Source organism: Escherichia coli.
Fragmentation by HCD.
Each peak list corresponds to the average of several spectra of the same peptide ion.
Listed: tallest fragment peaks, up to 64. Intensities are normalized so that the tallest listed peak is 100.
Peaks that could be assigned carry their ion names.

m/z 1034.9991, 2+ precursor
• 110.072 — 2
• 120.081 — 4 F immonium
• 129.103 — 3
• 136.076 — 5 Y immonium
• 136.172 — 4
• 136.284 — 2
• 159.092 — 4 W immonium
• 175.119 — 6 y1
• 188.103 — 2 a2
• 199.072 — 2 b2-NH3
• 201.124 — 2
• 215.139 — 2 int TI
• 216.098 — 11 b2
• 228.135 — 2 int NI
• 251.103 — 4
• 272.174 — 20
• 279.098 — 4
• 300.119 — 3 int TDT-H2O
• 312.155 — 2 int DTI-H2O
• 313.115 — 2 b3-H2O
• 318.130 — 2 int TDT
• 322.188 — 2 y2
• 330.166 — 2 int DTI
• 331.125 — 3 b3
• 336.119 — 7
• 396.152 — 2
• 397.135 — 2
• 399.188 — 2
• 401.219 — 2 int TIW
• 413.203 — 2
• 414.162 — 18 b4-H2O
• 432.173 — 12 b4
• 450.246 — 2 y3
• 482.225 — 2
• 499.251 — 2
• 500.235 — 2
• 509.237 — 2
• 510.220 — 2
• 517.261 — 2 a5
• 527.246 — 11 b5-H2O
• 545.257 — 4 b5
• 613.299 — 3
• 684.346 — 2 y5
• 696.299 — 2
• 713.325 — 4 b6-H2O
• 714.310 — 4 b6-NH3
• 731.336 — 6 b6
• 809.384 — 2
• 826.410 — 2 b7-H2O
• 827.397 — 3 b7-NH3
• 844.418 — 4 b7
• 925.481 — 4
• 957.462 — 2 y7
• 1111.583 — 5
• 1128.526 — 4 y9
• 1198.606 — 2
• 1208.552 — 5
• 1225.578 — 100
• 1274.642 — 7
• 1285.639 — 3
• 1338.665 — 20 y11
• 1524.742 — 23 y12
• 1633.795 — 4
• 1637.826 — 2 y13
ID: NTDTIWLPGNIC(cam)AYQFR, probability 0.99
Mods: carbamidomethylation on C12
Chemical formula: C93H137N25O27S
Theoretical neutral mass: 2067.9836 Da
Explained intensity: 47%
Cleavages seen: 12 of 16